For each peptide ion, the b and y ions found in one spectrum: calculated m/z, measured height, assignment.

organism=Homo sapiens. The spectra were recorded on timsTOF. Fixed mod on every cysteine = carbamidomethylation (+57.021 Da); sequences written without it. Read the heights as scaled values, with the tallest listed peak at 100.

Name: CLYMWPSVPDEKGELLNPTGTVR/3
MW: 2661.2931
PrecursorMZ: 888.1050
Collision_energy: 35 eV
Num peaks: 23
274.122 28 b(2)
437.185 46 b(3)
568.226 83 b(4)
630.357 24 y(6)
707.388 42 y(13)²⁺
744.400 23 y(7)
754.305 59 b(5)
813.428 42 y(15)²⁺
851.358 13 b(6)
857.484 38 y(8)
862.963 23 y(16)²⁺
906.479 23 y(17)²⁺
938.390 39 b(7)
955.005 100 y(18)²⁺
959.958 26 b(16)²⁺
970.568 25 y(9)
1037.458 31 b(8)
1048.045 79 y(19)²⁺
1113.565 35 y(20)²⁺
1156.632 21 y(11)
1195.064 49 b(21)²⁺
1195.096 35 y(21)²⁺
1249.538 67 b(10)

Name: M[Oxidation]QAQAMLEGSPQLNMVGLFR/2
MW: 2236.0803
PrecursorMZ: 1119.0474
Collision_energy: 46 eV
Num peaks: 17
347.138 39 b(3)
475.197 57 b(4)
492.293 71 y(4)
546.234 43 b(5)
591.361 24 y(5)
677.275 46 b(6)
790.359 100 b(7)
836.445 59 y(7)
919.401 41 b(8)
976.423 28 b(9)
1063.455 33 b(10)
1174.640 23 y(10)
1261.672 19 y(11)
1318.694 19 y(12)
1447.736 38 y(13)
1515.693 15 b(14)
1560.820 18 y(14)

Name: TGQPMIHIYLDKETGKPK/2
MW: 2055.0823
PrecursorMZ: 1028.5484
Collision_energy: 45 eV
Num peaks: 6
515.228 85 b(5)
765.371 100 b(7)
787.467 82 y(7)
878.455 49 b(8)
1178.642 43 y(10)
1269.630 73 b(11)